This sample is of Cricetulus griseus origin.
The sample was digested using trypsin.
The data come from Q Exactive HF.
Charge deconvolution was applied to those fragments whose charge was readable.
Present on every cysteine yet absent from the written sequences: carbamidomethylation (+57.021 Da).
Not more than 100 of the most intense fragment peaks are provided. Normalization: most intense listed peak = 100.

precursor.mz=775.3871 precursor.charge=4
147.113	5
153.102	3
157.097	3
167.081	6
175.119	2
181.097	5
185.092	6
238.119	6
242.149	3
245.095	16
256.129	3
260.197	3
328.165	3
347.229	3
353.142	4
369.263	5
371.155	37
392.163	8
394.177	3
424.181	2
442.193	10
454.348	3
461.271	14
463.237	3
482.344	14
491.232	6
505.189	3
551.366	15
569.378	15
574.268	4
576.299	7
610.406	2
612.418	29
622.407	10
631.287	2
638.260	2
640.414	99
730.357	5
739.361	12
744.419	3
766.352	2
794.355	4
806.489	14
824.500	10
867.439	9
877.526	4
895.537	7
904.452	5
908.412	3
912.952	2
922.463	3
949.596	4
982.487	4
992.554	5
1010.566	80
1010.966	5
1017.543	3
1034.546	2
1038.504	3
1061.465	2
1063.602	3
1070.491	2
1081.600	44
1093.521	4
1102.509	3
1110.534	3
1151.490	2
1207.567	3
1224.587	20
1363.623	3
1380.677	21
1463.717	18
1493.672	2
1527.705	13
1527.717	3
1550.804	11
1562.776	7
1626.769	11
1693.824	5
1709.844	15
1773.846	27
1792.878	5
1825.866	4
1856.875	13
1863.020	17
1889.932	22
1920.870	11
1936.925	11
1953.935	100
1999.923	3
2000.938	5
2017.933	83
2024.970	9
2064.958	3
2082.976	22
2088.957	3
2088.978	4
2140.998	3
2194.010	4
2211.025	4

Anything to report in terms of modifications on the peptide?
Yes, report oxidation on M13 and oxidation on M16.

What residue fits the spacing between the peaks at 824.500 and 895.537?
The peaks are 71.037 apart, matching alanine (A) with residue mass 71.037.

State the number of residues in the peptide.
It has 28 residues.

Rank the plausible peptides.
1) RVIISAPSADAPM[Oxidation]FVM[Oxidation]GVNQDKYDNSLK (near certain)

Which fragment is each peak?
y17-CH4SO+ (1953.935), b6+ (640.414), y17+ (2017.933), b10+ (1010.566), b11+ (1081.600), internal-PSAD (371.155), a6+ (612.418), y15+ (1773.846), y12+ (1380.677), y10+ (1224.587), y13-CH4SO+ (1463.717), internal-PM[Oxidation] (245.095), y15-CH4SO+ (1709.844), b5-H2O+ (551.366), b5+ (569.378), b8-H2O+ (806.489), b4+ (482.344), y4+ (461.271), y13+ (1527.705), y16-CH4SO+ (1856.875), y6+ (739.361), y14+ (1626.769), y16+ (1920.870), internal-PSADA (442.193), b6-H2O+ (622.407), b8+ (824.500), y18-CH4SO+ (2024.970), internal-PM[Oxidation]F (392.163), y14-CH4SO+ (1562.776), b9+ (895.537), y5+ (576.299), internal-SAP-H2O (238.119), internal-PS-H2O (167.081), internal-PM[Oxidation]FV (491.232), internal-PS (185.092), b10-H2O+ (992.554), y1+ (147.113), y17-H2O+ isotope (2000.938), b3+ (369.263), y20-CH4SO+ (2211.025), y9-NH3+ (1093.521), b9-H2O+ (877.526), y8+ (982.487), y18+ (2088.978), a4+ (454.348), y3+ (347.229), y8+++ (328.165), y10-NH3+ (1207.567), y17-H2O+ (1999.923), y2+ (260.197), y9+ (1110.534), internal-SAP (256.129), y19++ (1102.509), internal-M[Oxidation]FV (394.177), internal-GV (157.097)

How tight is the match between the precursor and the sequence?
Calc. m/z 775.3876, error -0.6 ppm.